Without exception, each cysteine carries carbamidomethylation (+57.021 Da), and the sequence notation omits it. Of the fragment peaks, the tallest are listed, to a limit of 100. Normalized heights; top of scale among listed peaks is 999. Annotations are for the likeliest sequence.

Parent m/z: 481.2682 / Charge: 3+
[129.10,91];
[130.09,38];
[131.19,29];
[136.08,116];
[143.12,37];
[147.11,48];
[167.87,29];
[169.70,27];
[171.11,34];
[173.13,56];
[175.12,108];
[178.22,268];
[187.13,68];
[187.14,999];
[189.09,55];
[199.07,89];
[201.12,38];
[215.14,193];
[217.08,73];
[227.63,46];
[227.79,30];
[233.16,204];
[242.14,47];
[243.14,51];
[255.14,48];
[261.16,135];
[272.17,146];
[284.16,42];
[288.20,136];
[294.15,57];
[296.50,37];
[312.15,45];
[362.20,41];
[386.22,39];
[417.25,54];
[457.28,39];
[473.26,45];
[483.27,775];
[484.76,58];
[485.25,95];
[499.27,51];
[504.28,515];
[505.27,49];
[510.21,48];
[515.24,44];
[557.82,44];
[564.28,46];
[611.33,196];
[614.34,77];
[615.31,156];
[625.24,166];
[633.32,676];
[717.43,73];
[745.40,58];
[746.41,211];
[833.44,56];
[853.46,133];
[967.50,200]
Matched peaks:
175.12,y1
272.17,y2
386.22,y3
483.27,y4
242.14,y4 2+
611.33,y5
853.46,y6
967.50,y7
614.34,y9 2+
215.14,b2
362.20,b3
255.14,y2-NH3
457.28,b4-H2O
187.14,a2
233.16,int IF-CO
261.16,int IF
Interpretation: TIFLNK[GG]QPNPR
Confidence in the match: 0.99
Alternatives: none found
Elemental formula: C64H104N20O18 | Calculated mass: 1440.7837 Da | Matched intensity: 46% | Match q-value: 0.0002 | Protein match: SUMO-activating enzyme subunit 2 (UBA2, Q9UBT2) | Order not shown by the fragments: T1-I2

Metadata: Organism: Homo sapiens. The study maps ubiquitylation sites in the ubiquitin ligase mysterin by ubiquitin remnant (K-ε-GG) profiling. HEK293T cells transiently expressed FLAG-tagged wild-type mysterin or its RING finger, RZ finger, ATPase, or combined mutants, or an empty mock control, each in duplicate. Recorded for this sample: strain: HEK293T; material: cells; genotype: mysterin wild type overexpression; extract: K-ε-GG ubiquitin remnant peptide enrichment. Proteolysis: trypsin. The mass spectrometer used was Orbitrap Fusion Lumos, with HCD as the fragmentation method.